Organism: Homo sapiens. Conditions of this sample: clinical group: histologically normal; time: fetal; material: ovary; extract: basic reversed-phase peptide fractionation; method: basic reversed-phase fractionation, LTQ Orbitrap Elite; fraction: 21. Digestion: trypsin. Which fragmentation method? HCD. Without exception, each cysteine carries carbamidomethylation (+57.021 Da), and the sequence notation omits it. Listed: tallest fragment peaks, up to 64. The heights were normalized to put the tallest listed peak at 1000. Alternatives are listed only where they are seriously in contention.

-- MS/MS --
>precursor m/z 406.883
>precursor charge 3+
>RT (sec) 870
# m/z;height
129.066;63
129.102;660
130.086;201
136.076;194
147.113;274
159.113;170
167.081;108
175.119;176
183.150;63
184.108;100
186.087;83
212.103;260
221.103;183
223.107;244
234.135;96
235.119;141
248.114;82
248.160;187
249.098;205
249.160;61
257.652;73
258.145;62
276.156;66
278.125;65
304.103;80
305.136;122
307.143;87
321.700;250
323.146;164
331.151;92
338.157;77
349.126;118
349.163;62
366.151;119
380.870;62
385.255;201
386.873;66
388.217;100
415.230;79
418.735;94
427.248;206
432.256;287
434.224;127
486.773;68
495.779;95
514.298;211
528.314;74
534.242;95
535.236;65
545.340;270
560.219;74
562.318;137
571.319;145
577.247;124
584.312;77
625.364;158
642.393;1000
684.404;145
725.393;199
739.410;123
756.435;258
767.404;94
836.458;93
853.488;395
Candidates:
- [Carbamyl]-GQHPNPLREK (near certain, 99%)
Calculated mass: 1217.6265 Da
Share of listed intensity explained: 57%
Protein: Platelet-activating factor acetylhydrolase IB subunit alpha1 (PAFAH1B3, Q15102)
Taxon: Homo sapiens
Observed mass: 1217.627 Da
What each peak is:
y1-H2O	129.102
y1-NH3	130.086
y1	147.113
internal PN-CO	184.108
internal PN	212.103
internal HP	235.119
y2-H2O	258.145
y2	276.156
y5²⁺	321.700
a3	338.157
b3-NH3	349.126
internal HPN	349.163
b3	366.151
y3-NH3	415.230
y7-NH3²⁺	418.735
y7²⁺	427.248
y3	432.256
y8-H2O²⁺	486.773
y8²⁺	495.779
y4-NH3	528.314
y4	545.340
b5-NH3	560.219
b5	577.247
y5-NH3	625.364
y5	642.393
y6-NH3	739.410
y6	756.435
y7-NH3	836.458
y7	853.488